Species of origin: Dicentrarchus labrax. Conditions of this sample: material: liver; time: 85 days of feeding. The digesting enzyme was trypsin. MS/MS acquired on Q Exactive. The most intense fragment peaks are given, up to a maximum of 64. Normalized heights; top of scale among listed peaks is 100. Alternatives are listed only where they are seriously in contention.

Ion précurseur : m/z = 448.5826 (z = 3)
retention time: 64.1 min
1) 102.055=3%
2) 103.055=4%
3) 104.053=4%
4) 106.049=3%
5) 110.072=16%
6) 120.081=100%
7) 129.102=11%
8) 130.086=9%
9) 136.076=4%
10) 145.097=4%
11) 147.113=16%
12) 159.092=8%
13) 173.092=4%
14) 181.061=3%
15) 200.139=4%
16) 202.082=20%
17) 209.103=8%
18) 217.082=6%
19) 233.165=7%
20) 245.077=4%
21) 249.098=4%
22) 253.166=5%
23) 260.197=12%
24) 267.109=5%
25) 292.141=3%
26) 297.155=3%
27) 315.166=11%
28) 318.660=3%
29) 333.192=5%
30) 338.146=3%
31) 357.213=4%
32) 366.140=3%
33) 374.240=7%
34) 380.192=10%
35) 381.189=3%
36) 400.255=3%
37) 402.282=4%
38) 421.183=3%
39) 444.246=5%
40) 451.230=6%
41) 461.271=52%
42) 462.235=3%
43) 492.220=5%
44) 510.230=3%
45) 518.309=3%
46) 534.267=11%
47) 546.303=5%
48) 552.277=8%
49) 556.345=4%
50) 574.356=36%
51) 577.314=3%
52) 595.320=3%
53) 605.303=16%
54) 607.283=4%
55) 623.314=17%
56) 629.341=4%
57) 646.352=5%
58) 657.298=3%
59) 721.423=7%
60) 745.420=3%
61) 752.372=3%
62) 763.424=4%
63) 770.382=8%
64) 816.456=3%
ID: LEHATAFLSNLK, near certain
Elemental formula: C61H98N16O18
Monoisotopic mass: 1342.7245 Da
Precursor mass error: +1.1 ppm
Matched intensity: 78%
Cleavages seen: 9 of 11
Protein match: Cystathionine gamma-lyase (cth, A0A8C4GTD9)
Protein positions: 340-351
Species: Dicentrarchus labrax
Fragment ions: 102.055 immonium E | 110.072 immonium H | 120.081 immonium F | 129.102 y1-H2O | 130.086 y1-NH3 | 145.097 internal-AT-CO | 147.113 y1 | 173.092 internal-AT | 202.082 internal-SN | 209.103 internal-HA | 249.098 internal-EH-H2O | 260.197 y2 | 267.109 internal-EH | 297.155 internal-LSN-H2O | 315.166 internal-LSN | 338.146 internal-EHA | 357.213 y3-NH3 | 374.240 y3 | 380.192 b3 | 381.189 internal-HATA | 444.246 y4-NH3 | 451.230 b4 | 461.271 y4 | 462.235 internal-FLSN | 534.267 b5-H2O | 552.277 b5 | 556.345 y5-H2O | 574.356 y5 | 595.320 a6 | 605.303 b6-H2O | 623.314 b6 | 721.423 y6 | 752.372 b7-H2O | 770.382 b7
Likely also present: DELTAAVEDVRK [z=3] - 245.077 b2 | 402.282 y3 | 646.352 y5 | 745.420 y6 | 816.456 y7